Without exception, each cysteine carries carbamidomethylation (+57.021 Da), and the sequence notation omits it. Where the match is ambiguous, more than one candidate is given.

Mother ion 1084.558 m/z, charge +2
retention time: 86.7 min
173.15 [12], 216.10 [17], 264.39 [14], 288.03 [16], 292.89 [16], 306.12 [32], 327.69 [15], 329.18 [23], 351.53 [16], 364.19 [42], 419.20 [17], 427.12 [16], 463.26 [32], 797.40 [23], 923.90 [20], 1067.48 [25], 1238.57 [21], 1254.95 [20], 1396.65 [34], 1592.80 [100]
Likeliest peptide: TVYVLPVGDADAAVVATTSYR
Confidence: strong
Molecular formula: C97H154N24O32
Explained intensity: 34%
Bonds covered: 3 of 20
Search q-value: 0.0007
Source protein: MAP6 domain-containing protein 1 (Map6d1, Q14BB9)
Location: 107-127
Order not fixed by the main ion series: T1-Y3, P6-R21
Fragment ions: 364.19 b3, 463.26 b4, 1592.80 y16

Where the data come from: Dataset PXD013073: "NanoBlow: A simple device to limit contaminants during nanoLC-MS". Source organism: Mus musculus. Whole mouse brain lysed in SDC, reduced/alkylated, trypsin digested, HLB-SPE cleanup; Easy-nLC 1000 with 7 cm C18-AQ column, 12 or 120 min gradients, Q Exactive positive mode, top-15 DDA HCD. The sample: material: brain tryptic digest; dose: 100 ng peptide injected. The protein sample was treated with trypsin for digestion. Instrument: Q Exactive; fragmentation: HCD.